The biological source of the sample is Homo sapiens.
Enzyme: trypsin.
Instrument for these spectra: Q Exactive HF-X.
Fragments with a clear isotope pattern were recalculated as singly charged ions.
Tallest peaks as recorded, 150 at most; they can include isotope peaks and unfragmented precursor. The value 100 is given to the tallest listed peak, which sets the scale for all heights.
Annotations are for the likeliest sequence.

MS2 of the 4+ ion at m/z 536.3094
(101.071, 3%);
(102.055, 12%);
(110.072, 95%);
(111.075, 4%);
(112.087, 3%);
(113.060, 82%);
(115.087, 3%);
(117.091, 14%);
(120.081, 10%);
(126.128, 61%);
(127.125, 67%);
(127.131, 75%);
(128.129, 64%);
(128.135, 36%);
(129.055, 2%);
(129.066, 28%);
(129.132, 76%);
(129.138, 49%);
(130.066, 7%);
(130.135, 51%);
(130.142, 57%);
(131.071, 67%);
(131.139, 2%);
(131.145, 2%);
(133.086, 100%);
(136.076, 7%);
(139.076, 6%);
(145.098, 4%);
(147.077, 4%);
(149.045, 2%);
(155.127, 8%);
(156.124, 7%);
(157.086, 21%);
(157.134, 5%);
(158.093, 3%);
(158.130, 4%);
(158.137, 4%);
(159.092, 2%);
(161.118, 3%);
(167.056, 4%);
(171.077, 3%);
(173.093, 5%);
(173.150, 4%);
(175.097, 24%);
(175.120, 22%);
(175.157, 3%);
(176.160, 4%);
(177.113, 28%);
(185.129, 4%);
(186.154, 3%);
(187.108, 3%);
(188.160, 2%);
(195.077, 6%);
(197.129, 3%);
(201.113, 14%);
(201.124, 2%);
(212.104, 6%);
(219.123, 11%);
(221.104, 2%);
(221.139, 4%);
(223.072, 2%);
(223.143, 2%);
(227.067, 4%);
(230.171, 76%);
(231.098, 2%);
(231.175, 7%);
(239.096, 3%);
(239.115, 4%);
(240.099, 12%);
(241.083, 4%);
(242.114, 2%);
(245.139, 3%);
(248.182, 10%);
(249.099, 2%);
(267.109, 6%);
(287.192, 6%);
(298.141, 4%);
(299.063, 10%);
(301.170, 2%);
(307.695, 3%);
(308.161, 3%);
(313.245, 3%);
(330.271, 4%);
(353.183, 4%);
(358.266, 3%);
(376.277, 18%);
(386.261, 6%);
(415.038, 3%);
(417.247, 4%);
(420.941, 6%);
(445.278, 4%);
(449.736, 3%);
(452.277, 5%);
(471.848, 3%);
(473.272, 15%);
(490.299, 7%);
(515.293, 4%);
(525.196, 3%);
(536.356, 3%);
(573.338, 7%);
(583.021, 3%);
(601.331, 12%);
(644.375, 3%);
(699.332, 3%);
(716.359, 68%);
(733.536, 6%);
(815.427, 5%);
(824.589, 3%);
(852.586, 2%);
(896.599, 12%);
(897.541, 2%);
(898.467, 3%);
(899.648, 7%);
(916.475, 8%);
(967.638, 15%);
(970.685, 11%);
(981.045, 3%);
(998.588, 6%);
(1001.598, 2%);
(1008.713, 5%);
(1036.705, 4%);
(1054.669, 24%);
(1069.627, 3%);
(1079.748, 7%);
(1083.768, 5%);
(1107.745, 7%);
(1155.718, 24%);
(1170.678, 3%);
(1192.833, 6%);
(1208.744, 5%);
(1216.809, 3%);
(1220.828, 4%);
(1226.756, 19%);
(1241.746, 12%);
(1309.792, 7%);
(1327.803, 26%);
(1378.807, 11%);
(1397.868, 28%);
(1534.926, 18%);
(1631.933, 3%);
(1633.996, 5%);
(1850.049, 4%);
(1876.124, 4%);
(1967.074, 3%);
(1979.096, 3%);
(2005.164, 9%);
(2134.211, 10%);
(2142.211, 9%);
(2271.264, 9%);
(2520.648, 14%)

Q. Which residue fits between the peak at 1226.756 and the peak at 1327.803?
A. The spacing comes out at 101.047. That corresponds to threonine (T), residue mass 101.048.

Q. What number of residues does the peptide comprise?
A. A total of 13 residues.

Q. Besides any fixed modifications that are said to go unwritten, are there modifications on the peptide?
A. Yes. Present: a TMT 6/10/11-plex tag on the N-terminus, a TMT 6/10/11-plex tag on K12 and a TMT 6/10/11-plex tag on K13.

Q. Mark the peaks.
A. y1 = 376.277, y2 = 733.536, y3 = 896.599, y4 = 967.638, y5 = 1054.669, y6 = 1155.718, y7 = 1226.756, y8 = 1327.803, b1 = 287.192, b2 = 473.272, b3 = 601.331, b4 = 716.359, b5 = 815.427, b6 = 916.475, y1-H2O = 358.266, y7-H2O = 1208.744, y8-H2O = 1309.792, b4-NH3 = 699.332, b6-H2O = 898.467, a2 = 445.278, a3 = 573.338, precursor = 2142.211, Imm-Q = 101.071, Imm-Y = 136.076, Imm-W = 159.092, tag ion = 230.171, reporter = 126.128, reporter = 127.125, reporter = 127.131, reporter = 128.129, reporter = 128.135, reporter = 129.132, reporter = 129.138, reporter = 130.135, reporter = 130.142, reporter = 131.139, reporter = 131.145, tag ion isotope = 231.175

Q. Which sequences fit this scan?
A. (tmt)-GWQDVTATSAYK(tmt)K(tmt), very strong

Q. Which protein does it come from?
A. Tumor protein D52 (TPD52, P55327), residues 126 to 138.

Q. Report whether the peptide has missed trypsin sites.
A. Missed sites: 1, after K12.

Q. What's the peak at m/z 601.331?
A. m/z: 601.331 | Ion: b3 | Description: the first 3 residues (GWQ), charge 1+